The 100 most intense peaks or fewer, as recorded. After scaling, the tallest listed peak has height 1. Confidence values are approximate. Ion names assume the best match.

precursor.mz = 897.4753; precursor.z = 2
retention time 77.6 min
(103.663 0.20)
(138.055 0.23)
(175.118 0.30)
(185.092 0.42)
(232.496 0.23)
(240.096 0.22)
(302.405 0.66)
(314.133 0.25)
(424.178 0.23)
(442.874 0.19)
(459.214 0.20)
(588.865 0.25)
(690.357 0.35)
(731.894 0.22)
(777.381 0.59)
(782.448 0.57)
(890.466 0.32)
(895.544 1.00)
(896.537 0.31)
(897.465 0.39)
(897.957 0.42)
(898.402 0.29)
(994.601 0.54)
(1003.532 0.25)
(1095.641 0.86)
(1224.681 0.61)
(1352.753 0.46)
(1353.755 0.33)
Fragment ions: [(175.118, "y1 +R"), (782.448, "y7"), (895.544, "y8 +L"), (994.601, "y9 +V"), (1095.641, "y10 +T"), (1224.681, "y11 +E"), (1352.753, "y12 +Q"), (185.092, "b2 +SP"), (314.133, "b3 +E"), (731.894, "y13-H2O 2+"), (424.178, "b4-H2O"), (897.465, "precursor 2+"), (1353.755, "y12 isotope")]
Proposed sequence: SPEQQETVLD(-h2o)GNLIIR - 0.80 or none of these - 0.20

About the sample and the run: Source organism: Homo sapiens. The study profiles the synovial fluid proteome of patients with late-stage knee osteoarthritis (arthroplasty), early knee osteoarthritis (arthroscopy for degenerative meniscal tear) and deceased controls without knee osteoarthritis. It examines differential expression and protein co-expression across the groups. Samples were measured mainly by data-independent acquisition, with some data-dependent runs. The sample: material: synovial fluid; clinical group: knee osteoarthritis. Digestion protease: trypsin. Instrument used: Q Exactive HF-X. Fragmentation used: HCD.